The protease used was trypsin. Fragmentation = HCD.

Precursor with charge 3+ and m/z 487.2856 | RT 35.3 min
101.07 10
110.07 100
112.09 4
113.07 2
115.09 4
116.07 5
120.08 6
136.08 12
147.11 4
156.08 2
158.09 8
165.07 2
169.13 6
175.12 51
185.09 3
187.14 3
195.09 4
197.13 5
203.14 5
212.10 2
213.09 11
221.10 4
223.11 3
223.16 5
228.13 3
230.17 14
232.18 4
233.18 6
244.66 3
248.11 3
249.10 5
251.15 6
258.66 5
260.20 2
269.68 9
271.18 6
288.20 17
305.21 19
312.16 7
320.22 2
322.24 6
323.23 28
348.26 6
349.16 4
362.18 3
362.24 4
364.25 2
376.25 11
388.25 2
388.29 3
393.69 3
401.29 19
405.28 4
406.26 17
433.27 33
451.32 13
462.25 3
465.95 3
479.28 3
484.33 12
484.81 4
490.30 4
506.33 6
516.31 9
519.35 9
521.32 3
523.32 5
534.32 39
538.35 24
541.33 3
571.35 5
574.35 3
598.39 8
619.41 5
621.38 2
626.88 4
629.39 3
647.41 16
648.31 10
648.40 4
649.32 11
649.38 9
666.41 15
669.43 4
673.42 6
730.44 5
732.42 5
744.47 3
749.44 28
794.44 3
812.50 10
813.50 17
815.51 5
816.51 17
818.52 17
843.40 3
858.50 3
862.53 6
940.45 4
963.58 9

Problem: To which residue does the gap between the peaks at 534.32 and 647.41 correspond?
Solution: Difference 113.09, in line with leucine or isoleucine (L/I) (residue mass 113.08).

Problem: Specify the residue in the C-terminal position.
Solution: It is arginine (R).

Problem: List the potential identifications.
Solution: [TMTpro]-QTLM[Oxidation]QHILR (prob. 99%)

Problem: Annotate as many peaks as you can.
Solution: immonium Q at 101.07 | immonium H at 110.07 | immonium R-NH3 at 112.09 | y1-NH3 at 158.09 | y1 at 175.12 | int(HI-CO) at 223.16 | int(HI) at 251.15 | y4++ at 269.68 | y2-NH3 at 271.18 | y2 at 288.20 | tag ion at 305.21 | y3 at 401.29 | a1 at 405.28 | b1 at 433.27 | parent-CH4SO+++ at 465.95 | a2 at 506.33 | b2-H2O at 516.31 | y4-NH3 at 521.32 | b2 at 534.32 | y4 at 538.35 | a3 at 619.41 | b3-H2O at 629.39 | b3 at 647.41 | y5-NH3 at 649.38 | y5 at 666.41 | b4-CH4SO at 730.44 | y6-CH4SO at 749.44 | b4 at 794.44 | b5-CH4SO at 858.50 | y7-CH4SO at 862.53 | y8-CH4SO at 963.58

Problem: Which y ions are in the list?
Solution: y1, y2, y3, y4 and y5.